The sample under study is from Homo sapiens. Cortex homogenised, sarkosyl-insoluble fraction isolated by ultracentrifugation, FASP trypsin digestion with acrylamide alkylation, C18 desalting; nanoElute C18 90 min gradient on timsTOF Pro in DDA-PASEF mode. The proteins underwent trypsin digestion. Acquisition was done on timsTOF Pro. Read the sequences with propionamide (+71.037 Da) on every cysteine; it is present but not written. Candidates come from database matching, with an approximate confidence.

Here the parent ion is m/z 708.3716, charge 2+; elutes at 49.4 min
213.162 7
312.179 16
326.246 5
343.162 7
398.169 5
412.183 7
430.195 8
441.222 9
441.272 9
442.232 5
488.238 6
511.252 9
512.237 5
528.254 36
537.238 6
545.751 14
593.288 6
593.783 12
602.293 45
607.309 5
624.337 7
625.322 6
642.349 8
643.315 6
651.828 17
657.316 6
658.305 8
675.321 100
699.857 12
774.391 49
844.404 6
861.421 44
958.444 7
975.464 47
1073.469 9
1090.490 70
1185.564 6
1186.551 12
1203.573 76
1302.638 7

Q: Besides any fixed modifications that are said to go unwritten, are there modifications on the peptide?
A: Modifications to report: none.

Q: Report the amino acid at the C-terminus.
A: R = arginine.

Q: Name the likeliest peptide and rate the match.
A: IVLDNSVFSEHR
How sure: very strong, 99%

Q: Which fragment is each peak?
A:
  312.179 y2
  441.222 y3
  528.254 y4
  675.321 y5
  774.391 y6
  861.421 y7
  975.464 y8
  488.238 y8^2
  1090.490 y9
  545.751 y9^2
  1203.573 y10
  602.293 y10^2
  1302.638 y11
  651.828 y11^2
  213.162 b2
  326.246 b3
  441.272 b4
  642.349 b6
  657.316 y5-H2O
  658.305 y5-NH3
  844.404 y7-NH3
  958.444 y8-NH3
  1073.469 y9-NH3
  537.238 y9-NH3^2
  1185.564 y10-H2O
  1186.551 y10-NH3
  593.288 y10-H2O^2
  593.783 y10-NH3^2
  643.315 y11-NH3^2
  624.337 b6-H2O
  625.322 b6-NH3
  699.857 precursor-NH3^2
  343.162 int. LDN
  430.195 int. LDNS
  442.232 int. VLDN

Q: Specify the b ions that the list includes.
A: b2, b3, b4 and b6.

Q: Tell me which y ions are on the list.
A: y2, y3, y4, y5, y6, y7, y8, y9, y10 and y11.